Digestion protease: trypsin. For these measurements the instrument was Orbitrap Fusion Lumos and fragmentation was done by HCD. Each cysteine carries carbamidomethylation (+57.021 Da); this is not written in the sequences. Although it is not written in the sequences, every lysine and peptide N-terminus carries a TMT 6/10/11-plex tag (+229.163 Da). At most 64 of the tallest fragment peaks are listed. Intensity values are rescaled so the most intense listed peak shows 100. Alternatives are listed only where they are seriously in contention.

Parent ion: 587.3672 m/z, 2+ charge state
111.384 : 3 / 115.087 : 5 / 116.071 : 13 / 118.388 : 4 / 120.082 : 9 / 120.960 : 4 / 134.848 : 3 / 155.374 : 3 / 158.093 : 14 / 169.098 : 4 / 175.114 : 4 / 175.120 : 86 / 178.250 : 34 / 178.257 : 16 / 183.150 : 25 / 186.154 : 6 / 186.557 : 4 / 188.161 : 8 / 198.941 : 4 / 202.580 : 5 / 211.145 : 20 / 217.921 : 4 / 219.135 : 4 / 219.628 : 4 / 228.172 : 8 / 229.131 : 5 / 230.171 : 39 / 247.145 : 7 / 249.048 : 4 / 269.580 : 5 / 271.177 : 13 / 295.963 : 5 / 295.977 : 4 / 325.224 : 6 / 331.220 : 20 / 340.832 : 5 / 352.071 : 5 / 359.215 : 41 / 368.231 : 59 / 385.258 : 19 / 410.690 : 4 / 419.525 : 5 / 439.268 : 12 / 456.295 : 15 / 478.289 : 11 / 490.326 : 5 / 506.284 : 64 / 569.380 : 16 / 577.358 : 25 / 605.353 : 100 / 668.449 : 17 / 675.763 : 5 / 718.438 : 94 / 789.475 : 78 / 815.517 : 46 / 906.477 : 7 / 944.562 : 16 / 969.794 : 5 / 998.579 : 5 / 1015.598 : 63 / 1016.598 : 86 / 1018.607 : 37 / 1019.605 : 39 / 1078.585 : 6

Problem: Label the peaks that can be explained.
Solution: 175.120 y1 +R; 385.258 y3 +PL; 456.295 y4 +A; 569.380 y5 +L; 668.449 y6 +V; 815.517 y7 +F; 359.215 b1 +E; 506.284 b2 +F; 605.353 b3 +V; 718.438 b4 +L; 789.475 b5 +A; 158.093 y1-NH3; 271.177 y2-NH3; 368.231 y3-NH3; 439.268 y4-NH3; 331.220 a1; 478.289 a2; 577.358 a3; 169.098 int. AP; 183.150 int. PL-CO; 211.145 int. PL; 247.145 int. FV; 120.082 imm F; 230.171 tag ion

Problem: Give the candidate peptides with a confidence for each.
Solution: EFVLAPLR [almost certain, 99%]